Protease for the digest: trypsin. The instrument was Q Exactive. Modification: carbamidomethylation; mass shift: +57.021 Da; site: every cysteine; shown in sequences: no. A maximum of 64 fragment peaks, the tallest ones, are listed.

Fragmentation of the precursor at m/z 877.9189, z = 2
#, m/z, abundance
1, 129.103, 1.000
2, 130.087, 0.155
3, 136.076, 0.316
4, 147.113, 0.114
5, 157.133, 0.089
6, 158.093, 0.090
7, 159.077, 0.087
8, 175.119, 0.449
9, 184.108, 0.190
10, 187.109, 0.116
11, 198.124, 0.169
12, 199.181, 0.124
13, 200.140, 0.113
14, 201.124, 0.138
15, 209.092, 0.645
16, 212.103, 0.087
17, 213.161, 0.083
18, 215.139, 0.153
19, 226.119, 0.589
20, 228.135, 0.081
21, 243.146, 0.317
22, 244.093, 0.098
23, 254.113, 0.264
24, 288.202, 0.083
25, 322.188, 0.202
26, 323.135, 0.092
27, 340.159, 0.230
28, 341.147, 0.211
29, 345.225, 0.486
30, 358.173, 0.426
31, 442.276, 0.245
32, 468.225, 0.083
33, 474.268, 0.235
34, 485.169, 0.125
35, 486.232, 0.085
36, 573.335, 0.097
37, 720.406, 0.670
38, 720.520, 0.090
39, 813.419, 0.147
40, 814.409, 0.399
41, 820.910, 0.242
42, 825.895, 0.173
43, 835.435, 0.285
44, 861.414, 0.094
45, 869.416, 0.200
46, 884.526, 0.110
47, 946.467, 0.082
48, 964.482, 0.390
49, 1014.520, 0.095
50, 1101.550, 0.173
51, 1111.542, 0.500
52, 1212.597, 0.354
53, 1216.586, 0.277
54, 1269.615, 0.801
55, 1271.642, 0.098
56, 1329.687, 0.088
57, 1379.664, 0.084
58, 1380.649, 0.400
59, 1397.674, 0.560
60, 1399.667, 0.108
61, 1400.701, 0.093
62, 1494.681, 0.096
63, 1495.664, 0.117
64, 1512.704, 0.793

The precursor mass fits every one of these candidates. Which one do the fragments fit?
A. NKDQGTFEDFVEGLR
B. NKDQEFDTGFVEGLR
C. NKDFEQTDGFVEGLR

It is A, NKDQGTFEDFVEGLR. Count of matched b and y ions: 17 for A, 13 for B and 11 for C.

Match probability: 99%
Interpreted peaks: 1269.615 is y11, 1512.704 is y13, 720.406 is y6, 226.119 is b2-NH3, 1397.674 is y12, 1111.542 is y9, 345.225 is y3, 175.119 is y1, 358.173 is b3, 1380.649 is y12-NH3, 964.482 is y8, 1212.597 is y10, 243.146 is b2, 835.435 is y7, 820.910 is y14²⁺, 474.268 is y4, 340.159 is b3-H2O, 341.147 is b3-NH3, 869.416 is prec-NH3²⁺, 1495.664 is y13-NH3, 244.093 is int. DQ, 573.335 is y5, 1494.681 is y13-H2O, 158.093 is y1-NH3, 159.077 is int. GT, 486.232 is b4, 1379.664 is y12-H2O, 288.202 is y2, 468.225 is b4-H2O, 946.467 is y8-H2O